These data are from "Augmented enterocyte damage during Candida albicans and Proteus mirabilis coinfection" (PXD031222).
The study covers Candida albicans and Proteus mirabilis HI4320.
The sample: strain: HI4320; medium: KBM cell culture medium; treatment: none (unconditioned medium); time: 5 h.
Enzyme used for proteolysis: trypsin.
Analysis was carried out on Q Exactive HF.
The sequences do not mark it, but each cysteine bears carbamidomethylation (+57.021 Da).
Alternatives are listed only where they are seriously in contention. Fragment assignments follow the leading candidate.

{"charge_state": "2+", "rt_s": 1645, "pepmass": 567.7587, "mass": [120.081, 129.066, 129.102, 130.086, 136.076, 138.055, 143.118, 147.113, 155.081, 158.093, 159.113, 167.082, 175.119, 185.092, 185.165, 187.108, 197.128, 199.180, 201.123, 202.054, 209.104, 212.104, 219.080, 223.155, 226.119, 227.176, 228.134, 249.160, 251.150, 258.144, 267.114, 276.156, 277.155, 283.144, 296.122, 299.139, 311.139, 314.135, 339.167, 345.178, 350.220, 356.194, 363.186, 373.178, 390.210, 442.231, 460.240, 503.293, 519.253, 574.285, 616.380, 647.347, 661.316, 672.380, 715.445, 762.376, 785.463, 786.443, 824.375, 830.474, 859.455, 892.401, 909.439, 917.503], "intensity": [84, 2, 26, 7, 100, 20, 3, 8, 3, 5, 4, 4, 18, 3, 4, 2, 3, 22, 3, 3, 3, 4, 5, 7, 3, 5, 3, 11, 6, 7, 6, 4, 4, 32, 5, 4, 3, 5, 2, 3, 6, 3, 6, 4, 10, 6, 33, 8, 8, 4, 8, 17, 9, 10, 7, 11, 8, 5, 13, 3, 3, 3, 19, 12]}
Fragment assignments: 120.081: Imm-F; 129.102: y1-H2O+; 130.086: y1-NH3+; 136.076: Imm-Y; 147.113: y1+; 167.082: internal PS-H2O; 185.092: internal PS; 212.104: internal NP; 258.144: y2-H2O+; 276.156: y2+; 283.144: a2+; 296.122: internal PSE-H2O; 311.139: b2+; 314.135: internal PSE; 345.178: y3-H2O+; 363.186: y3+; 442.231: y4-H2O+; 460.240: y4+; 574.285: y5+; 661.316: y6+; 824.375: y7+
Sequence: FYYSNPSEK - 99%
Modified residues: none | Elemental formula: C53H71N11O17 | Monoisotopic mass: 1133.5029 Da | Matched intensity: 56% | Protein match: Lipoprotein (PMI1798, B4EZG5) | Species: Proteus mirabilis | Observed mass: 1133.503 Da | Residues whose order the peaks leave open: F1-Y2
Likely interfering peptide: AM[Oxidation]SDVIITNR [z=2] - 175.119: y1+; 219.080: b2+; 390.210: y3+; 503.293: y4+; 616.380: y5+; 715.445: y6+; 830.474: y7+; 917.503: y8+